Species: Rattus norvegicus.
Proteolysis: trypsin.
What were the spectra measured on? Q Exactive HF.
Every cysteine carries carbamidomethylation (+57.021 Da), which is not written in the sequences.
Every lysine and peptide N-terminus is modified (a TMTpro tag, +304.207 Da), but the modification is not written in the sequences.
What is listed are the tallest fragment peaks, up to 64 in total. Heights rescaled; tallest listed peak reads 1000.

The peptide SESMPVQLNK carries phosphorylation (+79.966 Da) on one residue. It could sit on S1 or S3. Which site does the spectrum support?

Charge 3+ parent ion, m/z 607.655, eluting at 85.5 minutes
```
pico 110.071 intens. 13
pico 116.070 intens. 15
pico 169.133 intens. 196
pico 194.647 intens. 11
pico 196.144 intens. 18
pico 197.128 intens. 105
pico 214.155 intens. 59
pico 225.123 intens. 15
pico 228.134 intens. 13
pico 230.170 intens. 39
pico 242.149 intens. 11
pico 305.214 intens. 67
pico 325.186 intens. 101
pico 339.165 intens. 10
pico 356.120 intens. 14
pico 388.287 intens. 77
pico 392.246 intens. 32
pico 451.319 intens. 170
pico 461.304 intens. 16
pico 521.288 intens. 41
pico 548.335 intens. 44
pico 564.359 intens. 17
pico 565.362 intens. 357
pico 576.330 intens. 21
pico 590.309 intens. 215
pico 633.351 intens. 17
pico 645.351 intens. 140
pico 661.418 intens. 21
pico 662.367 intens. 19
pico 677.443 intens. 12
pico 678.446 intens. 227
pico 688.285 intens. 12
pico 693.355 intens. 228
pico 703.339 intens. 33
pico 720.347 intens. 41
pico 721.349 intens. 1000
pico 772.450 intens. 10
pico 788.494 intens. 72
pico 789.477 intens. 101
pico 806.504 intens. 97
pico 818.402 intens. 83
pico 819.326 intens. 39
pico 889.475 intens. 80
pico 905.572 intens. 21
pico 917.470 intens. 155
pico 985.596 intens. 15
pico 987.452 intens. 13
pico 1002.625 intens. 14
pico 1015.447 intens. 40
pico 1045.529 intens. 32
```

Position of the modification: S3. Written out: SES(ph)MPVQLNK. Compatible with b1 at 392.246 and b2 at 521.288: S3. Not compatible: S1.

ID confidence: 99%
Interpreted peaks: 169.133 (int. PV-CO); 197.128 (int. PV); 214.155 (int. QL-CO); 228.134 (int. VQ); 242.149 (int. QL); 305.214 (tag ion); 325.186 (int. PVQ); 392.246 (b1); 451.319 (y1); 521.288 (b2); 548.335 (y2-NH3); 565.362 (y2); 590.309 (b3-H3PO4); 661.418 (y3-NH3); 678.446 (y3); 688.285 (b3); 721.349 (b4-H3PO4); 788.494 (y4-H2O); 789.477 (y4-NH3); 806.504 (y4); 818.402 (b5-H3PO4); 819.326 (b4); 905.572 (y5); 917.470 (b6-H3PO4); 985.596 (y6-NH3); 987.452 (a6); 1002.625 (y6); 1015.447 (b6); 1045.529 (b7-H3PO4)